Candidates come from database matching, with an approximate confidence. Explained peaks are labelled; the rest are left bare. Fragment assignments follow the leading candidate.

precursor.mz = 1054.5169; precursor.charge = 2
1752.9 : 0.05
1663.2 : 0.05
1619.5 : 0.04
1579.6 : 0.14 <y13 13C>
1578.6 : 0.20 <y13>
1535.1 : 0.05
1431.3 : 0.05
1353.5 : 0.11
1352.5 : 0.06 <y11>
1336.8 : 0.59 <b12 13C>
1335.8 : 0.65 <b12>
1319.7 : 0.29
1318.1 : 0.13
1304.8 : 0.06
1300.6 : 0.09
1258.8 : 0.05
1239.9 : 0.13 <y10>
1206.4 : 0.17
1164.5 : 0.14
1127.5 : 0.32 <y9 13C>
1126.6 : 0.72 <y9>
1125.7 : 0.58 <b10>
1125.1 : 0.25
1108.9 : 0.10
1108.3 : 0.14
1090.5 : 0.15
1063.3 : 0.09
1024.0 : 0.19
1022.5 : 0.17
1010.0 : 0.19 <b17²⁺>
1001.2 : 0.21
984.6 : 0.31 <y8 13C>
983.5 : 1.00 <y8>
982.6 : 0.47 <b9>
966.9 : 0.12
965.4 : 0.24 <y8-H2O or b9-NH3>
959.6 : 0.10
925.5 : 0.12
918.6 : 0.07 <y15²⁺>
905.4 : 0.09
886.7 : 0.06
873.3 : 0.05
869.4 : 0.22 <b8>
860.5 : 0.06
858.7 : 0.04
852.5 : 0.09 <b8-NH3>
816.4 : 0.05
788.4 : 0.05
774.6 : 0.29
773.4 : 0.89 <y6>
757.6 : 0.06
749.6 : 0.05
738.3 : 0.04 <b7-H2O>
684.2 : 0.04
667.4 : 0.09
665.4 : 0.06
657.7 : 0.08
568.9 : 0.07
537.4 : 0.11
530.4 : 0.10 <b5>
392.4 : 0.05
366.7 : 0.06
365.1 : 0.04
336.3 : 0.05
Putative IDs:
1. TNGKEPELLE(+14.02)PIPYEFM(+15.99)A: probable
2. TNGKEPELLE(+14.02)PIP(+15.99)YEFMA: outside chance
The fragments leave the site open.
Molecular formula: C96H146N20O31S
Explained intensity: 61%
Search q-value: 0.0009
Protein match: Large ribosomal subunit protein eL21 (RPL21, P46778)
Residues: 143-160
Taxon: Homo sapiens
Measured neutral mass: 2107.019 Da
Residues the ladder does not order: T1-G3, K4-E5, P6-E7, P11-I12, P13-M17

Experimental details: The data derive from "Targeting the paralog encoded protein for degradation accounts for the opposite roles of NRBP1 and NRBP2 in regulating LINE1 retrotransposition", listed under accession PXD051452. The biological material was derived from Homo sapiens. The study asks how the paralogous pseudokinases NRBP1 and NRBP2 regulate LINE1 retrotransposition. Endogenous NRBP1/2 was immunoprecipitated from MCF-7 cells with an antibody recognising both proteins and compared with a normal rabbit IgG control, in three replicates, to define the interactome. Recorded for this sample: strain: MCF-7; material: cells; extract: immunoprecipitate, in-gel trypsin digest. The protease here was trypsin. Fragment masses are of low resolution, good to about 0.5 m/z.